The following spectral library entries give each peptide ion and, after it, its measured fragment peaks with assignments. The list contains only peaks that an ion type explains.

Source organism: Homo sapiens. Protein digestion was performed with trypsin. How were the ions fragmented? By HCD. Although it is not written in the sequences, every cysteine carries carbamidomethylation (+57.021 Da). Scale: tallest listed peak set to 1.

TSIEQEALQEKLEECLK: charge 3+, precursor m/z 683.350
* 101.071 | 0.39 imm. Q
* 102.055 | 0.13 imm. E
* 129.103 | 1.00 y1-H2O
* 130.087 | 0.18 y1-NH3
* 133.043 | 0.16 imm. C(cam)
* 147.113 | 0.65 y1
* 161.092 | 0.85 a2
* 171.076 | 0.09 b2-H2O
* 189.087 | 0.68 b2
* 260.196 | 0.12 y2
* 284.160 | 0.49 b3-H2O
* 329.144 | 0.10 internal QEA
* 371.193 | 0.11 internal IEQ
* 458.189 | 0.10 internal EQEA
* 515.767 | 0.11 y8-H2O^2
* 549.266 | 0.10 y4
* 678.314 | 0.12 y5
* 680.861 | 0.17 y11^2
* 745.380 | 0.20 y12^2
* 791.397 | 0.18 y6
* 800.892 | 0.16 y13-NH3^2
* 809.406 | 0.48 y13^2
* 864.925 | 0.34 y14-H2O^2
* 865.424 | 0.46 y14-NH3^2
* 873.930 | 0.72 y14^2
* 902.454 | 0.10 y7-NH3
* 919.501 | 0.15 y7
* 930.475 | 0.33 y15^2
* 1048.522 | 0.18 y8
* 1289.671 | 0.15 y10
* 1360.701 | 0.15 y11
Estimated probability: 99%

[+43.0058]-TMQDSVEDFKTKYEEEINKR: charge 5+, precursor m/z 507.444
* 175.117 | 0.86 y1
* 245.074 | 0.17 internal ED
* 276.099 | 0.80 b2
* 404.161 | 0.36 b3
* 417.254 | 0.39 y3
* 519.179 | 0.28 b4
* 528.948 | 0.37 y12^3
* 530.336 | 0.45 y4
* 567.287 | 0.36 y13^3
* 588.206 | 0.46 b5-H2O
* 606.215 | 0.31 b5
* 610.302 | 0.84 y14^3
* 659.382 | 0.49 y5
* 719.387 | 0.45 y11^2
* 788.424 | 0.51 y6
* 1080.527 | 1.00 y8
Estimated probability: 99%